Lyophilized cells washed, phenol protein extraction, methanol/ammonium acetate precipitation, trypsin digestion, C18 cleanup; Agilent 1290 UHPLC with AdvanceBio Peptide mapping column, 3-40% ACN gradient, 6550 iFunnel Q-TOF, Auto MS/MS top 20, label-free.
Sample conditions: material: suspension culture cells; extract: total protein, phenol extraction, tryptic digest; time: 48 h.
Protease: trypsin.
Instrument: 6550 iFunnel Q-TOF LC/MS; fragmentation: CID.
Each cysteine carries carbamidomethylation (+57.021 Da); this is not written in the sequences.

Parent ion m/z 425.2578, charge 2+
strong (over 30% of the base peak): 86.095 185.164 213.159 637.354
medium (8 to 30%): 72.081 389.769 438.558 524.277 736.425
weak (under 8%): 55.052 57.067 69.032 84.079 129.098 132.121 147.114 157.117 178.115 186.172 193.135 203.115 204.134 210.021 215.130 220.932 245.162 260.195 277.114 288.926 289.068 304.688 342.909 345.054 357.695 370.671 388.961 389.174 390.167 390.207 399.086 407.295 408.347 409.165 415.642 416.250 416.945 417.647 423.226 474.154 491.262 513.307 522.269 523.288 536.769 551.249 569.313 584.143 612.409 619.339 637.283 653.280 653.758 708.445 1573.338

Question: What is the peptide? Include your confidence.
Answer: IVLTFEK
Confidence: 90%

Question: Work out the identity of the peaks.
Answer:
ion	m/z
imm(V)	72.081
imm(L/I)	86.095
y1	147.114
a2	185.164
b2	213.159
precursor-H2O(2+)	416.250
y3	423.226
y4	524.277
y5-H2O	619.339
y5	637.354
y6	736.425

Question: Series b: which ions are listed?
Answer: b2.

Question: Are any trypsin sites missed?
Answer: No missed sites.